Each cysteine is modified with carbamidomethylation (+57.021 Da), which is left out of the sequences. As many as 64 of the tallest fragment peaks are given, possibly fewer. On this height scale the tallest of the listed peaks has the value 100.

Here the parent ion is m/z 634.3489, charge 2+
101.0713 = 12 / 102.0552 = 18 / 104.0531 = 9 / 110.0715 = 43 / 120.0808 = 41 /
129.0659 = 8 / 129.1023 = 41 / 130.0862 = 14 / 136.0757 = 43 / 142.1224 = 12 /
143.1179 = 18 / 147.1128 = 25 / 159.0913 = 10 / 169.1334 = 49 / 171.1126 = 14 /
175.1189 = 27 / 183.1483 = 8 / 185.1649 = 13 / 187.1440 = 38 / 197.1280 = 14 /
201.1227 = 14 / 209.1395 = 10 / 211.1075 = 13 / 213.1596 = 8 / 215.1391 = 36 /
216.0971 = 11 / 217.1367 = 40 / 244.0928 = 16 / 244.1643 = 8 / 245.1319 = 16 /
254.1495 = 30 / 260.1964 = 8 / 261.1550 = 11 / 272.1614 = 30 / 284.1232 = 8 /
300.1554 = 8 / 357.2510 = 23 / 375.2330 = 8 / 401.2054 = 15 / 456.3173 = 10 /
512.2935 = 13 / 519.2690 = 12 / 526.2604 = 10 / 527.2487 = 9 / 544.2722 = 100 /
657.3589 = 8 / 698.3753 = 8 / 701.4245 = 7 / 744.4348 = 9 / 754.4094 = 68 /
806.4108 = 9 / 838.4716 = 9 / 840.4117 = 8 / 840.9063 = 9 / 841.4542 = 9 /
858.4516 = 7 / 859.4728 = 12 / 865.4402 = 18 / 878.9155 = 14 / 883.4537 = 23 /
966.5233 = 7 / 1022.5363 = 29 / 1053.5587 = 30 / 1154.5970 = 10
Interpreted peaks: y1 (147.1128) | y2 (261.1550) | y5 (544.2722) | y6 (657.3589) | y7 (754.4094) | y8 (883.4537) | y10 (1053.5587) | y11 (1154.5970) | b2 (215.1391) | b3 (272.1614) | y1-H2O (129.1023) | y1-NH3 (130.0862) | y5-H2O (526.2604) | y5-NH3 (527.2487) | y8-H2O (865.4402) | b2-H2O (197.1280) | b3-H2O (254.1495) | a2 (187.1440) | a3 (244.1643) | int. PGE (284.1232) | int. GIE (300.1554) | int. TGIE (401.2054) | E immonium (102.0552)
Best candidate: ITGIEPLPGENK
Est. probability: 99%
Elemental formula: C56H94N14O19; Monoisotopic mass: 1266.6820 Da; Mass error: +1.0 ppm; Matched intensity: 47%; Cleavages seen: 9 of 11; Order not fixed by the main ion series: P8-E10

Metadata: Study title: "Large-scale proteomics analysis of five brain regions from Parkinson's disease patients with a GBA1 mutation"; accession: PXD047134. Species of origin: Homo sapiens. Sample conditions: material: brain tissue; clinical group: idiopathic Parkinson's disease. The protease here was trypsin. Which instrument and fragmentation? Q Exactive HF and HCD.